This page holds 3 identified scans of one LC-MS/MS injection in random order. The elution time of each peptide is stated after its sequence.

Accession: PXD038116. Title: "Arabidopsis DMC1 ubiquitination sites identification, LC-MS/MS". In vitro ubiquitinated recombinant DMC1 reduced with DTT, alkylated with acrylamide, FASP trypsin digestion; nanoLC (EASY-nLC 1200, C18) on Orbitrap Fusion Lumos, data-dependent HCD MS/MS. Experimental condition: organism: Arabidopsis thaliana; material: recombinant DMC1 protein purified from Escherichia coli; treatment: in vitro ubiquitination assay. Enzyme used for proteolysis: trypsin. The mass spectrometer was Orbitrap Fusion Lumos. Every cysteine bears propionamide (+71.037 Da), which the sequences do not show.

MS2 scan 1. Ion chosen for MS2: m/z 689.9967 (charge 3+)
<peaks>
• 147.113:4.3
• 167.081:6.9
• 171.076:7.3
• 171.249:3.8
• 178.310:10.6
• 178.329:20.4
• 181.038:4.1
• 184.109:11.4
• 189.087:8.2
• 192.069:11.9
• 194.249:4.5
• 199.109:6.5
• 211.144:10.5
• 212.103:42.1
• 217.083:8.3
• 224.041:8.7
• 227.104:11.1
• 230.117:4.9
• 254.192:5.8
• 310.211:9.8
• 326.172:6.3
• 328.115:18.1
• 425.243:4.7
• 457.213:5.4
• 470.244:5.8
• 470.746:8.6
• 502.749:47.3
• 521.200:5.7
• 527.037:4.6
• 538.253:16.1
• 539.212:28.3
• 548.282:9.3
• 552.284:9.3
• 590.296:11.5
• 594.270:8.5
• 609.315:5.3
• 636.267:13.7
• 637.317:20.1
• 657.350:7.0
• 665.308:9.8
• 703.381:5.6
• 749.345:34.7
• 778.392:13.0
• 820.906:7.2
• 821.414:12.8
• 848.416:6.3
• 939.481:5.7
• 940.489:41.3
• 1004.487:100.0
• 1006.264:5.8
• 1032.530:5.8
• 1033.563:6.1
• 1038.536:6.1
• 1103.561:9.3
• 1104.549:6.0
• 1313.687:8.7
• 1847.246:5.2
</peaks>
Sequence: TDPNPDDPLVPEIAHM[Oxidation]YK
Estimated probability: 99%
Peaks accounted for:
147.11,y1
189.09,a2
217.08,b2
310.21,internal PLV
326.17,internal DPL
328.12,internal PDD
457.21,y3
470.75,y8-64(2+)
502.75,y8(2+)
538.25,internal PDDPL
539.21,internal PNPDD
548.28,internal PEIAH
552.28,y9(2+)
594.27,y4
636.27,internal PNPDDP
637.32,internal PDDPLV
657.35,y11(2+)
665.31,y5
778.39,y6
820.91,y14(2+)
821.41,y14(2+) isotope
940.49,y8-64
1004.49,y8
1103.56,y9
1313.69,y11
Recorded at 48.2 min

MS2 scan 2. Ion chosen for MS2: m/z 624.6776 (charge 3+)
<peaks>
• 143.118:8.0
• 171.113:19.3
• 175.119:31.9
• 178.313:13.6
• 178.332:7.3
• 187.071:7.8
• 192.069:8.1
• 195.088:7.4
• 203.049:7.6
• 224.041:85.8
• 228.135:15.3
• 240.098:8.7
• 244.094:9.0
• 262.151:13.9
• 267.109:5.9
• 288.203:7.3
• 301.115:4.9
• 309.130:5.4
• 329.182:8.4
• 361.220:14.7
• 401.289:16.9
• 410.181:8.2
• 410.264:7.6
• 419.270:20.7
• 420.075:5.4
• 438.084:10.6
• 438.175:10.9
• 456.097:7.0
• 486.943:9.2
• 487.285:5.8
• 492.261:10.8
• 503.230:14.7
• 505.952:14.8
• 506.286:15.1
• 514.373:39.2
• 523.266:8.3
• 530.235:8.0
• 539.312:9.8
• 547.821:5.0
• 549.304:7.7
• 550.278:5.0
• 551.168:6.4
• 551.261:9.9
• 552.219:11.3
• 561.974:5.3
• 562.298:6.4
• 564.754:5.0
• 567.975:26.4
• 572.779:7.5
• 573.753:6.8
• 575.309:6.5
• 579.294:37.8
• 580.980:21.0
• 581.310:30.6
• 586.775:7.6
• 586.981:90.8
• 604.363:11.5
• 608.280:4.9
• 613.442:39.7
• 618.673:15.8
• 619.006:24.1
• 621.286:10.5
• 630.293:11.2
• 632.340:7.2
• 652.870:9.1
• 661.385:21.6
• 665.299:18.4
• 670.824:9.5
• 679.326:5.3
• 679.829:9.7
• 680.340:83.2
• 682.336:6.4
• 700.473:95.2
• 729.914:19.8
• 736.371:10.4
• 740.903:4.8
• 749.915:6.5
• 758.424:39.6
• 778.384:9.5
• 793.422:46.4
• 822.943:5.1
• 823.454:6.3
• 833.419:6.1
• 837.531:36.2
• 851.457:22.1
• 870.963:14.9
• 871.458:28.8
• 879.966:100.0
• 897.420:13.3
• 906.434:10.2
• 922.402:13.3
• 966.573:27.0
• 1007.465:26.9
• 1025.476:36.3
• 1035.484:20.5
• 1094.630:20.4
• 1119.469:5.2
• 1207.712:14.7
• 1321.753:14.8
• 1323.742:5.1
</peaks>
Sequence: IGGEGHNLQEHSVILIR
Estimated probability: 99%
Peaks accounted for:
143.12,a2
171.11,b2
175.12,y1
187.07,internal GE
195.09,internal GH
228.14,b3
244.09,internal GGE
267.11,internal EH
288.20,y2
301.12,internal GGEG
309.13,internal GHN
401.29,y3
410.26,y7-18(2+)
419.27,y7(2+)
438.18,internal EGHN
514.37,y4
523.27,a6
539.31,y9-17(2+)
547.82,y9(2+)
551.26,b6
567.98,y15(3+)
586.78,b11(2+)
586.98,y16(3+)
604.36,y10(2+)
613.44,y5
618.67,precursor-18(3+)
619.01,precursor-17(3+)
621.29,b12-18(2+)
630.29,b12(2+)
652.87,y11-17(2+)
661.39,y11(2+)
665.30,b7
670.82,b13-18(2+)
679.83,b13(2+)
700.47,y6
729.91,y12(2+)
736.37,b14(2+)
749.92,y13-17(2+)
758.42,y13(2+)
778.38,b8
822.94,y14(2+)
837.53,y7
851.46,y15(2+)
870.96,y16-18(2+)
871.46,y16-17(2+)
879.97,y16(2+)
906.43,b9
966.57,y8
1035.48,b10
1094.63,y9
1207.71,y10
1321.75,y11
Recorded at 38.6 min

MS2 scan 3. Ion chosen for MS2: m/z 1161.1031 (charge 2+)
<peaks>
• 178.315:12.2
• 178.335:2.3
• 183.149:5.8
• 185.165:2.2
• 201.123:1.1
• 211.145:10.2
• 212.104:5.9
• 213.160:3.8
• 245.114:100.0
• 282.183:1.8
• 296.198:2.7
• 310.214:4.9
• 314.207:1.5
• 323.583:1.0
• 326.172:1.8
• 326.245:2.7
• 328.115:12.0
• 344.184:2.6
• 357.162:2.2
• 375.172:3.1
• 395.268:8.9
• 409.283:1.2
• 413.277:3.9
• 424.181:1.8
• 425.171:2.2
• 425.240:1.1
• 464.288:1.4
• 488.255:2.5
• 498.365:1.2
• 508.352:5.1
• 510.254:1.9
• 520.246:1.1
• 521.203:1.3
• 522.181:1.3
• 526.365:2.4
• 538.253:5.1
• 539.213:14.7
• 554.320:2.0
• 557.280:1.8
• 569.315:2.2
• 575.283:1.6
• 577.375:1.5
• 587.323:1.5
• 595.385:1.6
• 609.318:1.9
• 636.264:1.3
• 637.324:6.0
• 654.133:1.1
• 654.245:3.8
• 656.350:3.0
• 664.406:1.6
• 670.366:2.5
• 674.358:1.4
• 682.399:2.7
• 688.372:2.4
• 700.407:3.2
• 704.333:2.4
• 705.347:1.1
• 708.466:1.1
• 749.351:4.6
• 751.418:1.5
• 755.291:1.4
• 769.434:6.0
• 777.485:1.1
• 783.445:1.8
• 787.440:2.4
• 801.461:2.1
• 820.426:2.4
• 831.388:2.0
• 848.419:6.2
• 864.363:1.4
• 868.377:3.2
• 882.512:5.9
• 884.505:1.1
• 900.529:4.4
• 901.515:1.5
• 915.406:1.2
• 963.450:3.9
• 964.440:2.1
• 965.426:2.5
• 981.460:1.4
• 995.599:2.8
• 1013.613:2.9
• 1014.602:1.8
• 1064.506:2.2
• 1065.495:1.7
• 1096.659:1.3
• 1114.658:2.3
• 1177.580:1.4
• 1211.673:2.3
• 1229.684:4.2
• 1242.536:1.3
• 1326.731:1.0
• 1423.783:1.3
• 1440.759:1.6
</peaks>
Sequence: VLLSICSLLTDPNPDDPLVPE
Estimated probability: 99%
Peaks accounted for:
183.15,internal PL-28
185.17,a2
201.12,internal LS
211.15,internal PL
212.10,internal PN
213.16,b2
245.11,y2
296.20,internal LLS-18
310.21,internal PLV
314.21,internal LLS
326.17,y3-18
326.25,b3
328.12,internal PDD
344.18,y3
357.16,internal SIC-18
375.17,internal SIC
395.27,b4-18
413.28,b4
424.18,internal DPNP
425.17,internal PDDP
425.24,internal DPLV
488.26,internal LSIC
498.37,a5
508.35,b5-18
526.37,b5
538.25,internal PDDPL
539.21,internal PNPDD
554.32,y5
636.26,internal PNPDDP
637.32,internal PDDPLV
682.40,b6-18
700.41,b6
769.43,b7-18
787.44,b7
882.51,b8-18
900.53,b8
995.60,b9-18
1013.61,b9
1096.66,b10-18
1114.66,b10
1211.67,b11-18
1229.68,b11
1326.73,b12
Recorded at 60.2 min